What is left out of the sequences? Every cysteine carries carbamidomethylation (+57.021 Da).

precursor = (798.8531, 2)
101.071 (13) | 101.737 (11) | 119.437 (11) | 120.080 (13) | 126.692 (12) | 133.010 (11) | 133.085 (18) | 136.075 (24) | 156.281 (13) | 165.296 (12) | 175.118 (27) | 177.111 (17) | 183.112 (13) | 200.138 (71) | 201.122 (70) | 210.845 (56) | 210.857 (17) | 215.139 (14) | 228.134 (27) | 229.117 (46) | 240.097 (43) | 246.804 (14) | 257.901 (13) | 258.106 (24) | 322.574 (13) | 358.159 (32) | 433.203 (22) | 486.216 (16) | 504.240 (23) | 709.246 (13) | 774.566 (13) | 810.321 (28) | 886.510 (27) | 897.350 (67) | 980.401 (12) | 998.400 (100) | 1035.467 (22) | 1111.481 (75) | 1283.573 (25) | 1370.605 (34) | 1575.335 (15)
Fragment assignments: 175.118: y1 | 433.203: y3 | 810.321: y6 | 897.350: y7 | 998.400: y8 | 1111.481: y9 | 229.117: b2 | 358.159: b3 | 486.216: b4 | 980.401: y8-H2O | 201.122: a2 | 215.139: internal LT | 240.097: internal EQ-H2O | 258.106: internal EQ | 101.071: imm(Q) | 120.080: imm(F)
Candidate sequences:
1. DIEQLTSDFDEER, probability 99%
Molecular formula: C66H101N17O29; Calculated monoisotopic mass: 1595.6951 Da; Mass error: -2.2 ppm; Bonds covered: 8 of 12; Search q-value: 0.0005; Source protein: SH3 domain-containing kinase-binding protein 1-like (LOC116303942, A0A6P8IQS6); Position in protein: 307-319; Precursor neutral mass: 1595.692 Da

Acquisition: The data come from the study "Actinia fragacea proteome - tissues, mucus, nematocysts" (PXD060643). Biological source: Actinia fragacea. The proteins underwent trypsin digestion. Spectrometer: Q Exactive HF.